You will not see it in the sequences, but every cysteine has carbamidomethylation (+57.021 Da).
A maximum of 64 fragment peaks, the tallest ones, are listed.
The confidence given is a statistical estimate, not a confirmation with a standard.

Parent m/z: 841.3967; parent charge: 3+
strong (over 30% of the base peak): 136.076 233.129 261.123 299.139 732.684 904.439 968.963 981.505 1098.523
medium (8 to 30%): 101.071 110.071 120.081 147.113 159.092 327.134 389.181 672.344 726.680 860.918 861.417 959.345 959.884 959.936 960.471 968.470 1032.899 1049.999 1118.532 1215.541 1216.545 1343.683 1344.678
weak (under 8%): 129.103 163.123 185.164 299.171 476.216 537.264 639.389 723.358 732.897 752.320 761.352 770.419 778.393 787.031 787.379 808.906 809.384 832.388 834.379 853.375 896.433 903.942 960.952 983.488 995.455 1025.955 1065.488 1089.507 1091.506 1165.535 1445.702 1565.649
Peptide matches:
  YYPYQSFQ[Deamidated]TPQHPSFLFQDK, probability 0.50
  YYPYQSFQTPQ[Deamidated]HPSFLFQDK, probability 0.50
Localization is not certain.
Protein: Galectin-3-binding protein (LGALS3BP, Q08380)
Residues: 455-474
Taxon: Homo sapiens
Precursor neutral mass: 2521.168 Da
Matched peaks under the best match: a2 299.14, y18³⁺ 732.68, immonium Y 136.08, y18²⁺ 1098.52, y8 981.51, y15²⁺ 904.44, y16²⁺ iso1 968.96, YP-CO internal 233.13, YP internal 261.12, immonium F 120.08, y16²⁺ 968.47, y11 iso1 1344.68, PYQ internal 389.18, b2 327.13, y11²⁺ 672.34, y17²⁺ 1050.00, y11 1343.68, immonium H 110.07, y14²⁺ iso1 861.42, y14²⁺ 860.92, immonium Q 101.07, y1 147.11, y13²⁺ 787.38, y18-H2O²⁺ 1089.51, y4 537.26, PYQS internal 476.22, y13-H2O²⁺ 778.39, y1-H2O 129.10

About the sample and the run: The specimen is from Homo sapiens. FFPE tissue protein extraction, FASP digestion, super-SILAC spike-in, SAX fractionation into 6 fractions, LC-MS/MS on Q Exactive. The sample: material: FFPE prostate tissue; extract: whole cell protein extract; method: super-SILAC spike-in, SAX fractionation, Q Exactive. The proteins were cleaved with trypsin. Fragmentation technique: HCD.